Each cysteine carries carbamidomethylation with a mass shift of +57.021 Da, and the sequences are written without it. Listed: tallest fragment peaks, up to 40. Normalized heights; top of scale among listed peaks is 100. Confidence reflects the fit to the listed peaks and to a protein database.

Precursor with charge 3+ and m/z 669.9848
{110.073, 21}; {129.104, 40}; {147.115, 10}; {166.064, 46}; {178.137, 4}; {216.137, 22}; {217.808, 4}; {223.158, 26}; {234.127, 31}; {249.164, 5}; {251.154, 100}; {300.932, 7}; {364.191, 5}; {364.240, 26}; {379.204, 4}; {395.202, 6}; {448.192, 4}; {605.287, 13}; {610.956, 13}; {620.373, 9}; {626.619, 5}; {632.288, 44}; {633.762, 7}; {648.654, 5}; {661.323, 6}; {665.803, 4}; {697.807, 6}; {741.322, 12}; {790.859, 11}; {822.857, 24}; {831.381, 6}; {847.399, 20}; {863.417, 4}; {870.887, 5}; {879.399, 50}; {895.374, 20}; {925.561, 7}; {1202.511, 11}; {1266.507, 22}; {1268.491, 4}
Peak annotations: 147.115 is y1 +K, 395.202 is y3 +M[Oxidation]T, 895.374 is y7, 448.192 is y7++, 1266.507 is y10 +PNC, 633.762 is y10++, 697.807 is y11++ +K, 741.322 is y12++ +S, 822.857 is y13++ +Y, 879.399 is y14++ +L, 632.288 is y15+++ +H, 251.154 is b2 +IH, 364.240 is b3 +L, 129.104 is y1-H2O, 831.381 is y7-CH4SO, 1202.511 is y10-CH4SO, 665.803 is y11-CH4SO++, 790.859 is y13-CH4SO++, 847.399 is y14-CH4SO++, 870.887 is y14-NH3++, 661.323 is b11-NH3++, 223.158 is a2, 648.654 is precursor-CH4SO+++, 216.137 is SK internal, 364.191 is LYS internal, 379.204 is YSK internal, 110.073 is imm H
Possible sequences:
* IHLYSKPNCPQCDM[Oxidation]TK | 99%
Modifications: oxidation on M14 | Formula: C84H134N24O27S3 | Monoisotopic mass: 2006.9012 Da | Mass error: +15.6 ppm | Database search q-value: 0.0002 | Protein: Glutaredoxin-like protein NrdH (nrdH, A0AAW9K100)

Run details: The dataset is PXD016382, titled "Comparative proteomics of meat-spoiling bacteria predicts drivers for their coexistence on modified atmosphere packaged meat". Proteins were proteolysed with trypsin. Instrument = Q Exactive HF-X; fragmentation = HCD.